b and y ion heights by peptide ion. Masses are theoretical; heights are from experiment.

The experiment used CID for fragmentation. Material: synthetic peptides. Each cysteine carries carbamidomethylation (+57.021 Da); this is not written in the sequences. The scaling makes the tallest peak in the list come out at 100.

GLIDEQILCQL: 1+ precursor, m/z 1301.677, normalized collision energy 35
399.2238 <2> (b4+) / 420.1911 <3> (y3+) / 528.2664 <2> (b5+) / 533.2752 <4> (y4+) / 646.3593 <10> (y5+) / 656.3250 <16> (b6+) / 769.4091 <66> (b7+) / 774.4178 <6> (y6+)
882.4931 <60> (b8+) / 903.4604 <5> (y7+) / 1018.4874 <5> (y8+) / 1042.5238 <65> (b9+) / 1131.5714 <5> (y9+) / 1170.5823 <100> (b10+)

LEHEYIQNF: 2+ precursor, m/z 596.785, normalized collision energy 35
243.1339 <3> (b2+) / 280.1292 <39> (y2+) / 380.1928 <4> (b3+) / 393.1951 <2> (b6++) / 408.1878 <24> (y3+) / 457.2243 <5> (b7++) / 509.2354 <9> (b4+) / 514.2458 <41> (b8++)
521.2719 <10> (y4+) / 540.2433 <5> (y8++) / 672.2988 <20> (b5+) / 684.3351 <4> (y5+) / 785.3828 <69> (b6+) / 813.3777 <2> (y6+) / 913.4414 <100> (b7+) / 950.4366 <2> (y7+)
1027.4844 <17> (b8+)

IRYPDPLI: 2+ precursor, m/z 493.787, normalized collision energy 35
245.1860 <9> (y2+) / 270.1924 <1> (b2+) / 342.2387 <28> (y3+) / 371.6978 <15> (b6++) / 428.2398 <100> (b7++) / 433.2558 <2> (b3+) / 437.2451 <12> (y7++) / 457.2657 <3> (y4+)
554.3184 <2> (y5+) / 645.3355 <34> (b5+) / 717.3818 <3> (y6+) / 742.3882 <17> (b6+) / 855.4723 <28> (b7+)

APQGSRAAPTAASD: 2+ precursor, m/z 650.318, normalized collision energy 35
221.0768 <5> (y2+) / 292.1139 <3> (y3+) / 297.1557 <1> (b3+) / 363.1510 <2> (y4+) / 464.1987 <2> (y5+) / 469.2462 <10> (b10++) / 504.7647 <43> (b11++) / 540.2833 <77> (b12++)
561.2515 <83> (y6+) / 566.2731 <9> (y12++) / 583.7993 <53> (b13++) / 597.3104 <7> (b6+) / 614.7994 <12> (y13++) / 632.2886 <16> (y7+) / 668.3475 <11> (b7+) / 703.3257 <2> (y8+)
739.3846 <100> (b8+) / 836.4373 <3> (b9+) / 859.4268 <2> (y9+) / 937.4850 <9> (b10+) / 946.4589 <1> (y10+) / 1003.4803 <8> (y11+) / 1008.5221 <18> (b11+) / 1079.5592 <13> (b12+)
1131.5389 <3> (y12+)

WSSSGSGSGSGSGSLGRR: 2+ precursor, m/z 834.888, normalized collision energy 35
274.1186 <4> (b2+) / 331.2201 <4> (y2+) / 361.1506 <4> (b3+) / 388.2415 <8> (y3+) / 448.1827 <4> (b4+) / 467.2467 <8> (y10++) / 501.3256 <17> (y4+) / 505.2041 <8> (b5+)
510.7627 <8> (y11++) / 539.2734 <29> (y12++) / 582.7894 <12> (y13++) / 588.3576 <8> (y5+) / 611.3002 <38> (y14++) / 645.3791 <21> (y6+) / 649.2576 <8> (b7+) / 654.8162 <38> (y15++)
698.3322 <100> (y16++) / 732.4111 <29> (y7+) / 736.2897 <8> (b8+) / 741.8482 <33> (y17++) / 747.8320 <12> (b17++) / 789.4326 <21> (y8+) / 793.3111 <29> (b9+) / 876.4646 <8> (y9+)
933.4861 <17> (y10+) / 1020.5181 <4> (y11+) / 1024.3966 <8> (b12+) / 1077.5396 <8> (y12+) / 1221.5930 <8> (y14+) / 1308.6251 <4> (y15+) / 1494.6567 <75> (b17+)

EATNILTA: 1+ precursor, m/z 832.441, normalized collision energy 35
416.1776 <4> (b4+) / 529.2617 <59> (b5+) / 531.3137 <3> (y5+) / 632.3614 <6> (y6+) / 642.3457 <100> (b6+) / 703.3985 <1> (y7+) / 743.3934 <70> (b7+)

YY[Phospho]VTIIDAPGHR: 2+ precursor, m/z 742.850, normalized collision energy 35
312.1779 <1> (y2+) / 407.1003 <25> (b2+) / 439.7458 <2> (y8++) / 466.2521 <43> (y4+) / 490.2696 <1> (y9++) / 506.1687 <22> (b3+) / 537.2892 <48> (y5+) / 539.8038 <4> (y10++)
607.2164 <15> (b4+) / 652.3162 <53> (y6+) / 655.7945 <1> (b11++) / 661.3187 <3> (y11++) / 720.3004 <35> (b5+) / 765.4002 <100> (y7+) / 833.3845 <12> (b6+) / 878.4843 <18> (y8+)
948.4114 <18> (b7+) / 979.5320 <28> (y9+) / 1019.4485 <9> (b8+) / 1078.6003 <15> (y10+) / 1310.5817 <3> (b11+)

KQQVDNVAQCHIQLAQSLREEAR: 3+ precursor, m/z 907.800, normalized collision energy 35
330.6748 <3> (y5++) / 357.1825 <2> (b6++) / 375.1987 <4> (y3+) / 385.2194 <1> (b3+) / 430.7329 <1> (y7++) / 484.2878 <3> (b4+) / 494.7621 <2> (y8++) / 530.2807 <3> (y9++)
586.2798 <2> (b10++) / 599.3148 <12> (b5+) / 650.8521 <8> (y11++) / 654.8093 <2> (b11++) / 660.3423 <3> (y5+) / 707.3940 <6> (y12++) / 711.3513 <3> (b12++) / 713.3577 <3> (b6+)
773.4265 <3> (y6+) / 775.9235 <12> (y13++) / 812.4261 <7> (b7+) / 831.9227 <3> (b14++) / 855.9388 <22> (y14++) / 860.4584 <71> (y7+) / 867.4412 <7> (b15++) / 883.4632 <6> (b8+)
919.9681 <18> (y15++) / 931.4705 <2> (b16++) / 955.4867 <82> (y16++) / 974.9865 <2> (b17++) / 988.5170 <2> (y8+) / 1005.0209 <21> (y17++) / 1011.5218 <3> (b9+) / 1031.5286 <3> (b18++)
1059.5542 <2> (y9+) / 1062.0424 <100> (y18++) / 1109.5791 <2> (b19++) / 1119.5558 <71> (y19++) / 1169.0901 <60> (y20++) / 1171.5525 <2> (b10+) / 1172.6382 <1> (y10+) / 1174.1005 <8> (b20++)
1233.1194 <67> (y21++) / 1238.6217 <38> (b21++) / 1274.1403 <4> (b22++) / 1297.1486 <17> (y22++) / 1308.6113 <1> (b11+) / 1421.6954 <3> (b12+) / 1549.7540 <1> (b13+)